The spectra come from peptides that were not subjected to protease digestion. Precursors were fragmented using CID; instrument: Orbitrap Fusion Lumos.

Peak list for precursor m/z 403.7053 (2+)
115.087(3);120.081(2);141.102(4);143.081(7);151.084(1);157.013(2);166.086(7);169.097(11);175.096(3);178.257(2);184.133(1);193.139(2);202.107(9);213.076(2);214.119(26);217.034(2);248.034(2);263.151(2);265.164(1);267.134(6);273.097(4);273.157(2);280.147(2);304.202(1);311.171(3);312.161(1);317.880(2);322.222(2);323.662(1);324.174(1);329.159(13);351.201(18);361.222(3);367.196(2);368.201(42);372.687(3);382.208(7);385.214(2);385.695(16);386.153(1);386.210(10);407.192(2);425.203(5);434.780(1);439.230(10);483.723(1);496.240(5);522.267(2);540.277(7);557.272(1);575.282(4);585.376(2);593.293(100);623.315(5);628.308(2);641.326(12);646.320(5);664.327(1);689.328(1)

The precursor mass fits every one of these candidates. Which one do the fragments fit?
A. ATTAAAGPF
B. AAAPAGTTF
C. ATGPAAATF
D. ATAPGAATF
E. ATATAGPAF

Final answer: B, AAAPAGTTF. Matched b and y ion counts: 2 for A, 13 for B, 4 for C, 4 for D and 2 for E.

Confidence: firm
Fragment assignments: 115.087 [a2]; 120.081 [imm. F]; 141.102 [int(AP-CO)]; 143.081 [b2]; 166.086 [y1]; 169.097 [int(AP)]; 214.119 [b3]; 267.134 [y2]; 311.171 [b4]; 382.208 [b5]; 407.192 [y4-H2O]; 425.203 [y4]; 439.230 [b6]; 496.240 [y5]; 522.267 [b7-H2O]; 540.277 [b7]; 575.282 [y6-H2O]; 593.293 [y6]; 623.315 [b8-H2O]; 641.326 [b8]; 646.320 [y7-H2O]; 664.327 [y7]